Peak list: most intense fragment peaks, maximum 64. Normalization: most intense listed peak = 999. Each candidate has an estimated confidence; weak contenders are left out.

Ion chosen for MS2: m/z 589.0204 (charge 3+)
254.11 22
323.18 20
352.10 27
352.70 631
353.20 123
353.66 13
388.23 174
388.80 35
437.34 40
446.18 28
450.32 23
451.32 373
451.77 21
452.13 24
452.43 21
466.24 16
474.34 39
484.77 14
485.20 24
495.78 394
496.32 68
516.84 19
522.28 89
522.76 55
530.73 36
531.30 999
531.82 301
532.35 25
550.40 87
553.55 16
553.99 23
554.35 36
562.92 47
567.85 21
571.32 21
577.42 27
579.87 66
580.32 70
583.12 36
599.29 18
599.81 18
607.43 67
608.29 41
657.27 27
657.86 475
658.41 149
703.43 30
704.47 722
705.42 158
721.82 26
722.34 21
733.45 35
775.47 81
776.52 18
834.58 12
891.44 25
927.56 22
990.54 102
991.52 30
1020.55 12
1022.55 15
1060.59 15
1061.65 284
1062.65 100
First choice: (tmtpro)-NGTGVTGVAPGVK(tmtpro) (secure, 99%)
Calculated mass: 1764.0391 Da; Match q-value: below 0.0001; Protein: Secreted subtilisin-like protease (KY5_1732, A0A291Q4P7); Position in protein: 247-259; Measured neutral mass: 1764.039 Da; Order not fixed by the main ion series: N1-T3, G4-V5, T6-G7
Explained peaks: 352.70 (y4^2), 388.23 (y5^2), 451.32 (y1), 495.78 (b8^2), 522.28 (b9-H2O^2), 531.30 (b9^2), 550.40 (y2), 577.42 (b3), 579.87 (b10^2), 607.43 (y3), 657.86 (b12^2), 704.47 (y4), 705.42 (y4+i), 733.45 (b5), 775.47 (y5), 776.52 (y5+i), 891.44 (b7), 990.54 (b8), 991.52 (b8+i), 1061.65 (b9), 1062.65 (b9+i)

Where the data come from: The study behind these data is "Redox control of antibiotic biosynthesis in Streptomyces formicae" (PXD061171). The sample was sourced from Streptomyces formicae. Sample details: material: whole-cell biomass; medium: SFM agar; time: 5 days growth. The digestion used trypsin. The instrument in this experiment was Orbitrap Eclipse; ions were fragmented by CID. MS2 resolution: low (0.5 m/z tolerance).